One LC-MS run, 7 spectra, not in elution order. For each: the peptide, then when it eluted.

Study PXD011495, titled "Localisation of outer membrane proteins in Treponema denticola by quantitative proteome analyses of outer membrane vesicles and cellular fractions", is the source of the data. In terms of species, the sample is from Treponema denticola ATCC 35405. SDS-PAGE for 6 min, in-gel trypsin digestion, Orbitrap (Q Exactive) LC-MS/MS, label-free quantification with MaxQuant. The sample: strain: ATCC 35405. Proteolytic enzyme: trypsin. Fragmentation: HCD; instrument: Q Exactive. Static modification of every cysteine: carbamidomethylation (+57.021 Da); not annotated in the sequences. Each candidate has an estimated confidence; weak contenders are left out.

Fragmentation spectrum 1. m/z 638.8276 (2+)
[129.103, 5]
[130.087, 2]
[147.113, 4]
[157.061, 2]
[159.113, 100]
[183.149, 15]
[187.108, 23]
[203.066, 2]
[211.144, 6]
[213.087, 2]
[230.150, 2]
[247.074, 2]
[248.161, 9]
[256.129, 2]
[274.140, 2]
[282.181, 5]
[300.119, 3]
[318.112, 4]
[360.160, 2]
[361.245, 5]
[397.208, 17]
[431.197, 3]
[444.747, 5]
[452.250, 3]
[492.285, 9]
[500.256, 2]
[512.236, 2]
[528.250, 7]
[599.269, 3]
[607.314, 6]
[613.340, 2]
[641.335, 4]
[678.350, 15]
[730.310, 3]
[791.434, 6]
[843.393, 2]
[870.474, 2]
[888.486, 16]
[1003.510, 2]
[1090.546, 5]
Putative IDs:
1) SVSDPIADMLTK | 0.99
Fragment matches: 129.103 -> y1-H2O, 130.087 -> y1-NH3, 147.113 -> y1, 159.113 -> a2, 183.149 -> int. PI-CO, 187.108 -> b2, 203.066 -> int. SD, 211.144 -> int. PI, 213.087 -> int. DP, 230.150 -> y2-H2O, 247.074 -> int. DM, 248.161 -> y2, 256.129 -> b3-H2O, 274.140 -> b3, 282.181 -> int. PIA, 300.119 -> int. SDP, 318.112 -> int. ADM, 360.160 -> int. DML, 361.245 -> y3, 397.208 -> int. DPIA, 431.197 -> int. IADM, 444.747 -> y8^2+, 492.285 -> y4, 528.250 -> int. PIADM, 607.314 -> y5, 641.335 -> int. PIADML, 678.350 -> y6, 791.434 -> y7, 870.474 -> y8-H2O, 888.486 -> y8, 1003.510 -> y9, 1090.546 -> y10
Retention time: 74.6 min

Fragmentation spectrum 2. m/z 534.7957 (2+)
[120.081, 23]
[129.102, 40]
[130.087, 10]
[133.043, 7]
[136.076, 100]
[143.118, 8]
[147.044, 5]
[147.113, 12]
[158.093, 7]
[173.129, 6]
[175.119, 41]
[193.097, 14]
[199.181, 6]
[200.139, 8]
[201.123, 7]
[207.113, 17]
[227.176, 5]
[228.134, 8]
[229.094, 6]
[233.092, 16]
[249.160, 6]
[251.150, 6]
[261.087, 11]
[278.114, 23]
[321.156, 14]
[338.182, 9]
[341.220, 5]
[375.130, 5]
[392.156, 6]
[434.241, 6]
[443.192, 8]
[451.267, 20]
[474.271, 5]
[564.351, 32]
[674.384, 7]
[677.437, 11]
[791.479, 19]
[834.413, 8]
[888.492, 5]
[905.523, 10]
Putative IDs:
1) YNNIILYR | 0.99
Fragment matches: 136.076 -> Y immonium, 158.093 -> y1-NH3, 175.119 -> y1, 199.181 -> int. II-CO, 200.139 -> int. NI-CO, 227.176 -> int. II, 228.134 -> int. NI, 229.094 -> int. NN, 261.087 -> b2-NH3, 278.114 -> b2, 321.156 -> y2-NH3, 338.182 -> y2, 341.220 -> int. NII, 375.130 -> b3-NH3, 392.156 -> b3, 434.241 -> y3-NH3, 451.267 -> y3, 564.351 -> y4, 677.437 -> y5, 791.479 -> y6, 888.492 -> y7-NH3, 905.523 -> y7
Retention time: 55.5 min

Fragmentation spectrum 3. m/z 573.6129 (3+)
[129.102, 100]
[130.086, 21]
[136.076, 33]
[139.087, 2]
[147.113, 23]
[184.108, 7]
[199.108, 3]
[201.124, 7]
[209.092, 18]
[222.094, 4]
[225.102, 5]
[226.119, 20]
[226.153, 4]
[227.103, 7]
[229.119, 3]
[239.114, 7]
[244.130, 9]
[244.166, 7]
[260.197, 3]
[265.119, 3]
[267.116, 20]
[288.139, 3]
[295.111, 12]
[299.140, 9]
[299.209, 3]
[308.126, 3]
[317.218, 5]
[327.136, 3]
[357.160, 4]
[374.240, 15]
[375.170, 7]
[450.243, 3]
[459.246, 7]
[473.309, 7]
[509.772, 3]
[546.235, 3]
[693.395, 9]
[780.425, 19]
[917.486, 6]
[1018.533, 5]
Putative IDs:
1) DKMYYTHSGYVGGLK | 0.99
Fragment matches: 129.102 -> y1-H2O, 130.086 -> y1-NH3, 136.076 -> Y immonium, 147.113 -> y1, 226.119 -> b2-H2O, 227.103 -> b2-NH3, 239.114 -> int. TH, 244.130 -> b2, 260.197 -> y2, 265.119 -> int. YT, 267.116 -> int. MY-CO, 295.111 -> int. MY, 299.140 -> int. YY-CO, 299.209 -> y3-H2O, 308.126 -> int. SGY, 317.218 -> y3, 327.136 -> int. YY, 357.160 -> b3-H2O, 374.240 -> y4, 375.170 -> b3, 450.243 -> y9-H2O^2+, 459.246 -> y9^2+, 473.309 -> y5, 509.772 -> y10^2+, 693.395 -> y7, 780.425 -> y8, 917.486 -> y9, 1018.533 -> y10
Retention time: 42.1 min

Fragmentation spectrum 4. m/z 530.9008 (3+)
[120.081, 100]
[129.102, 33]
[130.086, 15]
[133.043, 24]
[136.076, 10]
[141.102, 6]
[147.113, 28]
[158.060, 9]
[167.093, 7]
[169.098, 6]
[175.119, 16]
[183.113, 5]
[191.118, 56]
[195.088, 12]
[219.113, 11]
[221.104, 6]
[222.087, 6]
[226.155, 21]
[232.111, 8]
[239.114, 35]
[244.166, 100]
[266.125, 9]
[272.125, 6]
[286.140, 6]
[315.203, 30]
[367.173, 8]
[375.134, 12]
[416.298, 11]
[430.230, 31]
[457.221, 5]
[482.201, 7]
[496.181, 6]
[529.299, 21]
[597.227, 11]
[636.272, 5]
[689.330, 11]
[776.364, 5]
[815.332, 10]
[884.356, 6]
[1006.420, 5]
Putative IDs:
1) AFTHQDDSCVDAPK | 0.99
Fragment matches: 120.081 -> F immonium, 129.102 -> y1-H2O, 130.086 -> y1-NH3, 133.043 -> C(cam) immonium, 141.102 -> int. AP-CO, 147.113 -> y1, 169.098 -> int. AP, 191.118 -> a2, 219.113 -> b2, 221.104 -> int. TH-H2O, 226.155 -> y2-H2O, 239.114 -> int. TH, 244.166 -> y2, 266.125 -> int. HQ, 286.140 -> int. VDA, 315.203 -> y3, 367.173 -> int. THQ, 375.134 -> int. CVD, 430.230 -> y4, 457.221 -> b4, 482.201 -> int. THQD, 496.181 -> int. HQDD, 529.299 -> y5, 636.272 -> y11^2+, 689.330 -> y6, 776.364 -> y7, 815.332 -> b7, 884.356 -> b8-H2O, 1006.420 -> y9
Retention time: 28.8 min

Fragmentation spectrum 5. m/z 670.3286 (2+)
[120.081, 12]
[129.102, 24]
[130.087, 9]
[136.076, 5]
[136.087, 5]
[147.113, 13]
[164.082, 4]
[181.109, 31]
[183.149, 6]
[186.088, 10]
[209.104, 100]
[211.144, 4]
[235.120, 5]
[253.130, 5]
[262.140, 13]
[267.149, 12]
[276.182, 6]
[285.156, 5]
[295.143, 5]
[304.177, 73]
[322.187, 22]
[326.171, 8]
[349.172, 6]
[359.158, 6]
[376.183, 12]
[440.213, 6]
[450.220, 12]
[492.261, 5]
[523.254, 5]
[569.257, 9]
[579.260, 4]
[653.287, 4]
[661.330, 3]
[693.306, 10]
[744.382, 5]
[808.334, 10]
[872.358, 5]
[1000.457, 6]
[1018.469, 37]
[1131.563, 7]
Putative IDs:
1) HAIPIDNETSDK | 0.99
Fragment matches: 129.102 -> y1-H2O, 130.087 -> y1-NH3, 147.113 -> y1, 181.109 -> a2, 183.149 -> int. IP-CO, 209.104 -> b2, 211.144 -> int. IP, 262.140 -> y2, 304.177 -> b3-H2O, 322.187 -> b3, 326.171 -> int. PID, 349.172 -> y3, 440.213 -> int. PIDN, 450.220 -> y4, 569.257 -> int. PIDNE, 579.260 -> y5, 661.330 -> parent-H2O^2+, 693.306 -> y6, 808.334 -> y7, 1000.457 -> y9-H2O, 1018.469 -> y9, 1131.563 -> y10
Retention time: 29.4 min

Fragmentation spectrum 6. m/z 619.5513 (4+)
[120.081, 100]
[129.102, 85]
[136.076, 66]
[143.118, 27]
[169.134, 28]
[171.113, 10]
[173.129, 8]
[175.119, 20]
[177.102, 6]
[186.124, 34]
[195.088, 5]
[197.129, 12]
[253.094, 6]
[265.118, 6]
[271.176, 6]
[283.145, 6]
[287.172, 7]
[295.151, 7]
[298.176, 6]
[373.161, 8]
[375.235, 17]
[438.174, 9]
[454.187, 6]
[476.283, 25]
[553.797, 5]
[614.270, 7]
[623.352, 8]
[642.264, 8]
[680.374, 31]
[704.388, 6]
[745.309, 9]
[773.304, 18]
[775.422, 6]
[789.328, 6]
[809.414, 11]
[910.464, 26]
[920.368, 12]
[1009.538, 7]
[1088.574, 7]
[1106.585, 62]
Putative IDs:
1) MGAGHDGFFYTGKPVTEGFTSIR | 0.99
Fragment matches: 120.081 -> F immonium, 136.076 -> Y immonium, 169.134 -> int. PV-CO, 175.119 -> y1, 186.124 -> int. GK, 195.088 -> int. GH, 197.129 -> int. PV, 253.094 -> int. HD, 265.118 -> int. YT, 271.176 -> y2-NH3, 287.172 -> int. TGK, 298.176 -> int. PVT, 375.235 -> y3, 454.187 -> b5, 476.283 -> y4, 553.797 -> y10^2+, 623.352 -> y5, 680.374 -> y6, 745.309 -> a8, 773.304 -> b8, 809.414 -> y7, 910.464 -> y8, 920.368 -> b9, 1009.538 -> y9, 1088.574 -> y10-H2O, 1106.585 -> y10
Retention time: 67.3 min

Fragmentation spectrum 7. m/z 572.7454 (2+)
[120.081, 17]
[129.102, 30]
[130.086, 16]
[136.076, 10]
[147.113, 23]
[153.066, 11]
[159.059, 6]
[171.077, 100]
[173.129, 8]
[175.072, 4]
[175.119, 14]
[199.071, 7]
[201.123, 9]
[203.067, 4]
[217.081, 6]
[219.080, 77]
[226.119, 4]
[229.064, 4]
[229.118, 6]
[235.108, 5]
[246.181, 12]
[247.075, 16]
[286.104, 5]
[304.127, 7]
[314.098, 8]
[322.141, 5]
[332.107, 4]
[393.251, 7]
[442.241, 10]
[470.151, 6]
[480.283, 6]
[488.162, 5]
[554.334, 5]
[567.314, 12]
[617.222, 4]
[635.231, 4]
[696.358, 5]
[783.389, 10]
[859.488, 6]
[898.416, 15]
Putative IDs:
1) DMDSESSFVK | 0.99
Fragment matches: 120.081 -> F immonium, 129.102 -> y1-H2O, 130.086 -> y1-NH3, 147.113 -> y1, 175.072 -> int. SS, 199.071 -> int. SE-H2O, 203.067 -> int. DS, 217.081 -> int. SE, 219.080 -> a2, 229.064 -> b2-H2O, 235.108 -> int. SF, 246.181 -> y2, 247.075 -> b2, 304.127 -> int. SSF-H2O, 314.098 -> int. DSE-H2O, 322.141 -> int. SSF, 332.107 -> int. DSE, 393.251 -> y3, 480.283 -> y4, 567.314 -> y5, 696.358 -> y6, 783.389 -> y7, 898.416 -> y8
Retention time: 44.4 min